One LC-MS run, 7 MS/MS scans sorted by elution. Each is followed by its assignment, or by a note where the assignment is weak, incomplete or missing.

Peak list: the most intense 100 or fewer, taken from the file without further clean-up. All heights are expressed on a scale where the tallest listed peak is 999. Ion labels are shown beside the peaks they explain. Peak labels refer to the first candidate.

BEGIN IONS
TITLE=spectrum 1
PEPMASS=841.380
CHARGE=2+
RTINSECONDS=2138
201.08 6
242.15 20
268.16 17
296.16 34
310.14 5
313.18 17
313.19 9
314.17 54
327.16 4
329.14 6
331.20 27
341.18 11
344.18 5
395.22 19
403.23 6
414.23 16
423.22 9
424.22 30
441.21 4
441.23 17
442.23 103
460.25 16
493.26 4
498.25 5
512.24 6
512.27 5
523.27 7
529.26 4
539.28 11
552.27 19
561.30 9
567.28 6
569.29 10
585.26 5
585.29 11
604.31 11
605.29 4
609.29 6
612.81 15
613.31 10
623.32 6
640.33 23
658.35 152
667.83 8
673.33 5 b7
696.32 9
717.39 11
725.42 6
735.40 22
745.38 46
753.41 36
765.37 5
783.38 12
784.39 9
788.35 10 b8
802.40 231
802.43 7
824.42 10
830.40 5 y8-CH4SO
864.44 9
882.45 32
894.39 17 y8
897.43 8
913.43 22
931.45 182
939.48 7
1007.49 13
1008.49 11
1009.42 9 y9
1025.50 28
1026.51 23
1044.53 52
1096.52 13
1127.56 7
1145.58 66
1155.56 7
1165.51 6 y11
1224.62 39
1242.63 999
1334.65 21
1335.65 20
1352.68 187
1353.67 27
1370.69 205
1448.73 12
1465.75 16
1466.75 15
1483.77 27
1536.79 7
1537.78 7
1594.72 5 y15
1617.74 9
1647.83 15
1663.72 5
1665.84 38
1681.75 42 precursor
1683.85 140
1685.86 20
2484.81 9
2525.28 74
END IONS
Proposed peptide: SPQGFGVDPGTTM(+15.99)TDR - 60%
Measured neutral mass: 1680.745 Da

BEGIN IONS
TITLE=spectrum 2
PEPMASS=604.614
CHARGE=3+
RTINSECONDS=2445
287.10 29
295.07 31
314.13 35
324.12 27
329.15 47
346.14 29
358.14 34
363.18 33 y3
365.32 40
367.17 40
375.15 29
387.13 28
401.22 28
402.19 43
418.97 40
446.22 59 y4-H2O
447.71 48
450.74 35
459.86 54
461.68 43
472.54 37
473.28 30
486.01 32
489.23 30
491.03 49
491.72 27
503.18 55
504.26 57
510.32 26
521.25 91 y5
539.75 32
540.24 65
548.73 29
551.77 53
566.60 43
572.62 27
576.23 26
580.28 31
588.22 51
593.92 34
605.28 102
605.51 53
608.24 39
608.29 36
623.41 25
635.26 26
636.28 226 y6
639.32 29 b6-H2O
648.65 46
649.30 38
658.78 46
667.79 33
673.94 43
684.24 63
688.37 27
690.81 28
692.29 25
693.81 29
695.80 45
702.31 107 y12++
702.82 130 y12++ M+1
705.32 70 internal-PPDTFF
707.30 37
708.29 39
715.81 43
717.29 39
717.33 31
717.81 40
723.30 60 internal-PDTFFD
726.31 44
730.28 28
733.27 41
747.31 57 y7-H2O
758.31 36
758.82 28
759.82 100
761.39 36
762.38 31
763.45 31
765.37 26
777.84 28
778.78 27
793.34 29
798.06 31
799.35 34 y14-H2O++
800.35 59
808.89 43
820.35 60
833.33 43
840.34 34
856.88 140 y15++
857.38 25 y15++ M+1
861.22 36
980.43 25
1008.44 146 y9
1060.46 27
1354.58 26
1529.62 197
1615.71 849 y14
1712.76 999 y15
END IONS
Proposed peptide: VPPDTFFDKEDGTTDK - 99%
Modifications: none
Formula: C80H118N18O30
Share of listed intensity explained: 47%
Measured neutral mass: 1810.820 Da
Residues whose order the peaks leave open: P3-D4, T5-F7, D8-E10, G12-T13, T14-K16

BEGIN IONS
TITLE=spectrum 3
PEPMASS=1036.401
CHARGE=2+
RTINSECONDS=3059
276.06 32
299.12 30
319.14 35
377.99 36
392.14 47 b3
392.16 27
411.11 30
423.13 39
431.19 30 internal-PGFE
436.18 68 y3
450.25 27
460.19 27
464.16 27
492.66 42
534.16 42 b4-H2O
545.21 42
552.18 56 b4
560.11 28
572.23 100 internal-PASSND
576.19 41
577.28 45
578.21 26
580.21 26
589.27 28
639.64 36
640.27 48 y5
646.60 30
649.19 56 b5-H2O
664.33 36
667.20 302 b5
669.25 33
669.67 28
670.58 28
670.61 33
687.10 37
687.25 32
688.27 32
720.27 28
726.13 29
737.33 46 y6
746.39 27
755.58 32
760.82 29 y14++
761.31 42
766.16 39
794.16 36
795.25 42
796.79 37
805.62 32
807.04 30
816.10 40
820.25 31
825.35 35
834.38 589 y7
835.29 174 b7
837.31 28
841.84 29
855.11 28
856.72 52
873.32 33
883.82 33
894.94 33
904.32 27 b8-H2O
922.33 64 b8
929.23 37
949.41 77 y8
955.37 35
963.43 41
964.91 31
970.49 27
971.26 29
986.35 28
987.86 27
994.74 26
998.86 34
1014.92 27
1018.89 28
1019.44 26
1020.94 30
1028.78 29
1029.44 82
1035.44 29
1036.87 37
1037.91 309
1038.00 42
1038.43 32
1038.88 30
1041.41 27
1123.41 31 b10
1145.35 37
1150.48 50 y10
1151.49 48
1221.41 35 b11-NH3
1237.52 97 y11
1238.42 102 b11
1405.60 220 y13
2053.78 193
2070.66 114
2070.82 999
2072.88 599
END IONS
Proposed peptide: DFEC(+57.02)DPASSNDPPGFEC(+57.02)K - 99%
Modifications: carbamidomethylation on C4 and carbamidomethylation on C17
Formula: C86H122N22O34S2
Share of listed intensity explained: 33%
Protein: Butyrophilin subfamily 1 member A1-like (LOC109111285, A0A9Q9W4T7)
Measured neutral mass: 2070.787 Da
Residues whose order the peaks leave open: D1-E3, P6-A7, S9-N10, G14-F15, E16-K18

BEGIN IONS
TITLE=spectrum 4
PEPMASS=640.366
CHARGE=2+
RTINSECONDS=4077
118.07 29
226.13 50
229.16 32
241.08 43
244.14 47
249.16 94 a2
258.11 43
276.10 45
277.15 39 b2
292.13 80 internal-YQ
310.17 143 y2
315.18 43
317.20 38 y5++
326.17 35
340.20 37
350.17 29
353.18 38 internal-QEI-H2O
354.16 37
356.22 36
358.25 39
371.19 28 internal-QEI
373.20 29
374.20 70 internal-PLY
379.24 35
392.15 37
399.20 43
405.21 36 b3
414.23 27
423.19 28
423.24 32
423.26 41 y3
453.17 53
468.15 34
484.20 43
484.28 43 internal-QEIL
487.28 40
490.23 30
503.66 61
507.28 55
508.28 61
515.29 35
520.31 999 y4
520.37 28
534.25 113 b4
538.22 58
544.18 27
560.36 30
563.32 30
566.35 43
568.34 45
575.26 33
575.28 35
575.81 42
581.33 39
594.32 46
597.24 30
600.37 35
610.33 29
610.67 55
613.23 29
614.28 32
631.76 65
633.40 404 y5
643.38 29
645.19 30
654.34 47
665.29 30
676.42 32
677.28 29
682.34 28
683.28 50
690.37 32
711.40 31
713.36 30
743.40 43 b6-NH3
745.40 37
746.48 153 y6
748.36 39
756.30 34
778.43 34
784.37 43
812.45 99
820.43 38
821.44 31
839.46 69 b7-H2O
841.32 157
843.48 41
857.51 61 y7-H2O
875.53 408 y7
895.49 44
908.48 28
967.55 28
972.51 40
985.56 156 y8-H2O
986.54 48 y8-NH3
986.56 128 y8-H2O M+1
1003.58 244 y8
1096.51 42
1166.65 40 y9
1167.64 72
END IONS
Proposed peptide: IYQEILPLYK - 99%
Modifications: none
Formula: C63H98N12O16
Share of listed intensity explained: 53%
Measured neutral mass: 1278.717 Da
Residues whose order the peaks leave open: Y9-K10

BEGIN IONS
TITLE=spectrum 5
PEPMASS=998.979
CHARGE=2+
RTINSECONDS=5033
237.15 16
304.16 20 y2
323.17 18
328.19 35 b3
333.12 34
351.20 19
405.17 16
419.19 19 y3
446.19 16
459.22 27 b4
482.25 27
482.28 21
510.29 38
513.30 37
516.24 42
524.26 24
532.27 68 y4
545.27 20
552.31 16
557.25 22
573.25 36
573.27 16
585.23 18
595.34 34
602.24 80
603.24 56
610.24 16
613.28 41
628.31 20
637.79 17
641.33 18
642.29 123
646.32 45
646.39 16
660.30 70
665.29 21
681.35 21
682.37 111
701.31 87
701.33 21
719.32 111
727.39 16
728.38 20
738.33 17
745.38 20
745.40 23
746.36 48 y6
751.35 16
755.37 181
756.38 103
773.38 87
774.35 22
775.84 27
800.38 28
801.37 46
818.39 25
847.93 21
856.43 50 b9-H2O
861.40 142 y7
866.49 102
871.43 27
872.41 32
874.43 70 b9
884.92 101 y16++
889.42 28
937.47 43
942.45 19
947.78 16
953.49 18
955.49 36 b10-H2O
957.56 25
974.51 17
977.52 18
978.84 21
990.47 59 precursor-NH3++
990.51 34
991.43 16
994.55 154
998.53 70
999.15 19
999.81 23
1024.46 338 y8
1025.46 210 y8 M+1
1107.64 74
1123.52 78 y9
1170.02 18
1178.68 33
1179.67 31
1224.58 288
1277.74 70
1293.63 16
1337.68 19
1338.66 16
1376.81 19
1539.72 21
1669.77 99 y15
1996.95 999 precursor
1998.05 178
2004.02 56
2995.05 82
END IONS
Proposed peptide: IDVMAGSISVYDDVLDER - 99%
Modifications: none
Formula: C85H137N21O32S
Share of listed intensity explained: 40%
Measured neutral mass: 1995.943 Da
Residues whose order the peaks leave open: I1-D2, A5-S9, D13-V14, E17-R18

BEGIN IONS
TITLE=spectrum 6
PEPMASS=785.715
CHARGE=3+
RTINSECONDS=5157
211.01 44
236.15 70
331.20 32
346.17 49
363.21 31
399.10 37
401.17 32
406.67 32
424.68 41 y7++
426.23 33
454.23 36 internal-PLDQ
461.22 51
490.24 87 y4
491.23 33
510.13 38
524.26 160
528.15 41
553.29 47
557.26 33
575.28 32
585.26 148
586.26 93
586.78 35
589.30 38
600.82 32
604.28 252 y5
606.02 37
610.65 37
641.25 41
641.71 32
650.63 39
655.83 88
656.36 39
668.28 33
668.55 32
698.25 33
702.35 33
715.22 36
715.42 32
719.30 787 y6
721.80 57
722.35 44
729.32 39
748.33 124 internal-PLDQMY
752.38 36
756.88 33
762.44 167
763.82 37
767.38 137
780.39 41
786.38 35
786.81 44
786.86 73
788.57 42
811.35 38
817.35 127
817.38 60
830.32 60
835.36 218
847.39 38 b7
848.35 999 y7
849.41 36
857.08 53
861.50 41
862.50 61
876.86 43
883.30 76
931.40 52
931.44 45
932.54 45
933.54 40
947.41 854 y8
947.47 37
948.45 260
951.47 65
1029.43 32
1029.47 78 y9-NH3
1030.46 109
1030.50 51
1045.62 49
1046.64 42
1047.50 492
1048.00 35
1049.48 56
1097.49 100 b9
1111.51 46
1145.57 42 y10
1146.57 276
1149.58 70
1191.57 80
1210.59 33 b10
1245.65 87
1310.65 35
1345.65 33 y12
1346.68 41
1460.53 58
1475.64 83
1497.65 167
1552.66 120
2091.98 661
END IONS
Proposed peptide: YVPLDQMYSLVVVEDNSNNR - 90%
Modifications: none
Formula: C102H159N27O35S
Share of listed intensity explained: 35%
Measured neutral mass: 2354.123 Da
Residues whose order the peaks leave open: Y1-M7, S17-R20

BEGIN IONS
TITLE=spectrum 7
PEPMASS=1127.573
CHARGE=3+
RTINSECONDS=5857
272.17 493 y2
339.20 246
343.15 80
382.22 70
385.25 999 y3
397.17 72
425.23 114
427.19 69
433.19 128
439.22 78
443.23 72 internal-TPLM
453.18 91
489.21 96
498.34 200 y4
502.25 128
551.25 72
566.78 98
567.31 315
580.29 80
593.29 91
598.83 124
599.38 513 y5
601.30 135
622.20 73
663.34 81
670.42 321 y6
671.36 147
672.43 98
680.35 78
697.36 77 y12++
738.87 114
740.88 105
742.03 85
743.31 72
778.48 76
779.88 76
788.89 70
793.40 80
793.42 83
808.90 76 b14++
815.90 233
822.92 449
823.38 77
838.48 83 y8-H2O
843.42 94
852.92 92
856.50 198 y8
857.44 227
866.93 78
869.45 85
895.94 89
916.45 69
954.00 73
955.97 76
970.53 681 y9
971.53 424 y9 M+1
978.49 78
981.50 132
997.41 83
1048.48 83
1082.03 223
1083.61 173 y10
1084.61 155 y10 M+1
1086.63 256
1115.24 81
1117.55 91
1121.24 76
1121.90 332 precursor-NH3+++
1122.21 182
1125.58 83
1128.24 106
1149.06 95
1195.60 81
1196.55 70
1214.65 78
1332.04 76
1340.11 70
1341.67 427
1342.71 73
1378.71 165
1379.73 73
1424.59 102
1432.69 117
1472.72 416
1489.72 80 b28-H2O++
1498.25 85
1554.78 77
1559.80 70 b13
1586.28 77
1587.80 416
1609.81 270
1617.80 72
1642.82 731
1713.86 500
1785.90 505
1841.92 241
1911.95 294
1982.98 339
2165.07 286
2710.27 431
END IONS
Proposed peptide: ALQLDYYHTPLMIGAAASAYM(+15.99)INDAATILPR - 75%; or ALQLDYYHTPLM(+15.99)IGAAASAYMINDAATILPR - 15%
The fragments leave the site open.
Protein: Vitellogenin-like (LOC109055132, A0A9Q9XNY4)
Measured neutral mass: 3379.697 Da

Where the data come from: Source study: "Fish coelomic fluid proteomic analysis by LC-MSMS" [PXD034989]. Proteins were proteolysed with trypsin. Data acquired on timsTOF Pro.